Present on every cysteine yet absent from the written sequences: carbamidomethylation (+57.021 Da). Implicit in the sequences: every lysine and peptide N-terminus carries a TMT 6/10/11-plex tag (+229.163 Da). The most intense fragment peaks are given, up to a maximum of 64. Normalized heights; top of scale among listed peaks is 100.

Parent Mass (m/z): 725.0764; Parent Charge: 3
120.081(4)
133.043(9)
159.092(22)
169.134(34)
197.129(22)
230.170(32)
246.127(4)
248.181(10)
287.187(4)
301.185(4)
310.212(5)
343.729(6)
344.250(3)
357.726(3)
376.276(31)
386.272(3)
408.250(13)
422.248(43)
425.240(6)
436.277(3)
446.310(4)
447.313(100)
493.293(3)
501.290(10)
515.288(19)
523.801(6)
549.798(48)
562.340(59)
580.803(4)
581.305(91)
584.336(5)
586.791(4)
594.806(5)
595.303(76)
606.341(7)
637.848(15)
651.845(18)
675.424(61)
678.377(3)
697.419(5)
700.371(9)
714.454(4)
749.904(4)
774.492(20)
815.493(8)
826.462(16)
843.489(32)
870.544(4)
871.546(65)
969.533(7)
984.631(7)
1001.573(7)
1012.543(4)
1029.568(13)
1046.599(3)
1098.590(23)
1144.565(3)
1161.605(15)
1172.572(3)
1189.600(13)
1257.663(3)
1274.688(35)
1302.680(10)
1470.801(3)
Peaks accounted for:
y1: 376.276
y2: 447.313
y3: 562.340
y4: 675.424
y5: 774.492
y6: 871.546
y6(2+): 436.277
y7: 984.631
b1: 386.272
b3(2+): 301.185
b4(2+): 357.726
b5: 843.489
b5(2+): 422.248
b6: 1029.568
b6(2+): 515.288
b7: 1189.600
b7(2+): 595.303
b8: 1302.680
b8(2+): 651.845
b9(2+): 700.371
b10(2+): 749.904
b3-NH3: 584.336
b4-NH3: 697.419
b5-NH3: 826.462
b6-NH3: 1012.543
b7-NH3: 1172.572
b7-NH3(2+): 586.791
a5: 815.493
a6: 1001.573
a7: 1161.605
a8: 1274.688
internal-PV-CO: 169.134
internal-PV: 197.129
internal-LPV: 310.212
internal-PVID: 425.240
imm C(cam): 133.043
imm W: 159.092
whole tag: 230.170
Peptide call: RNTLEWCLPVIDAK
Est. probability: 99%
Chemical formula: C92[13C]8H163N23[15N]2O26S | Error: -2.6 ppm | Cleavages seen: 12 of 13 | From protein: Coatomer subunit delta (ARCN1, P48444) | Taxon: Homo sapiens | Neutral mass: 2172.207 Da

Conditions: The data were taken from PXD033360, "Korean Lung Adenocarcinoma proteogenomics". Source species: Homo sapiens. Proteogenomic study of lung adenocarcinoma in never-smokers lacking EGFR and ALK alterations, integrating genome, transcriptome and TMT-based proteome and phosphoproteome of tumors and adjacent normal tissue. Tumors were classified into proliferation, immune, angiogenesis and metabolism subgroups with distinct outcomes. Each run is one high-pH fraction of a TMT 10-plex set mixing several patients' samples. The proteins were cleaved with trypsin. These are HCD spectra acquired on Q Exactive.